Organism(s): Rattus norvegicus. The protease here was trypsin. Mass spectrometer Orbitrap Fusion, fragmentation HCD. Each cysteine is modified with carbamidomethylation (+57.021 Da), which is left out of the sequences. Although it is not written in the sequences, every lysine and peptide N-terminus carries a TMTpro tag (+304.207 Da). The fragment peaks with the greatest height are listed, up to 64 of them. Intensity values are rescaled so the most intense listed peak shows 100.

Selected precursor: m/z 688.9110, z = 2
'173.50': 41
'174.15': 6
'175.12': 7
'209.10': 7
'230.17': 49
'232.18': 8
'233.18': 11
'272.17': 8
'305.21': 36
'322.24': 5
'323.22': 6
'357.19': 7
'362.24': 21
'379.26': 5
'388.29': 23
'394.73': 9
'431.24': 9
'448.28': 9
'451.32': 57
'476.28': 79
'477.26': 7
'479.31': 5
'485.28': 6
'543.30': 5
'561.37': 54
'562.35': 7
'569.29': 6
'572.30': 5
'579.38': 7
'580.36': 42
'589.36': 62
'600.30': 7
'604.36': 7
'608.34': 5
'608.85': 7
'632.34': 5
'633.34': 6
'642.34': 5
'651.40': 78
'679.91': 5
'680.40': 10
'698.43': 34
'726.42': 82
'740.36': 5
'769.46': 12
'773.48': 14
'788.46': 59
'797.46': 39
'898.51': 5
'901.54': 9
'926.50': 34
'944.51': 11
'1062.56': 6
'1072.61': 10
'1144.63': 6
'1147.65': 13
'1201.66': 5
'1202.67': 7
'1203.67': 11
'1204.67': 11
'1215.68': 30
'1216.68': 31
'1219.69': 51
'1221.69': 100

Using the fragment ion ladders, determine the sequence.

In neutral form, the 2+ precursor at m/z 688.9110 has a mass of 1375.807 Da.

The y ions, taken from the C-terminus, build up from water plus a proton (19.018):
y1 451.32: +432.30 = K(+304.21)
y2 580.36: +129.04 = E
y3 651.40: +71.04 = A
y4 788.46: +137.06 = H
y5 901.54: +113.08 = L/I
From the last y ion to the whole peptide (MH+): 475.27 = maybe G + N, after taking off the terminal +304.21; order not shown

Beginning at a proton (1.007), read the b ions from the N-terminus:
b1 362.24: +361.23 = G with the terminal +304.21
b2 476.28: +114.04 = N
b3 589.36: +113.08 = L/I
b4 726.42: +137.06 = H
b5 797.46: +71.04 = A
b6 926.50: +129.04 = E
MH+ - H2O - last b ion: 432.30 = K(+304.21)

For the matched peptide, GNIHAEK, the calculated mass is 1375.807 Da. Telling L from I takes more than these masses.

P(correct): 98%
Interpreted peaks: y1 +K (451.32), y2 +E (580.36), y3 +A (651.40), y4 +H (788.46), y4^2+ (394.73), y5 +I (901.54), b1 +G (362.24), b2 +N (476.28), b3 +I (589.36), b4 +H (726.42), b5 +A (797.46), b6 +E (926.50), y2-H2O (562.35), a2 (448.28), a3 (561.37), a4 (698.43), a5 (769.46), a6 (898.51), precursor-H2O^2+ (679.91), precursor-NH3^2+ (680.40), internal-HA (209.10), cleaved tag (305.21)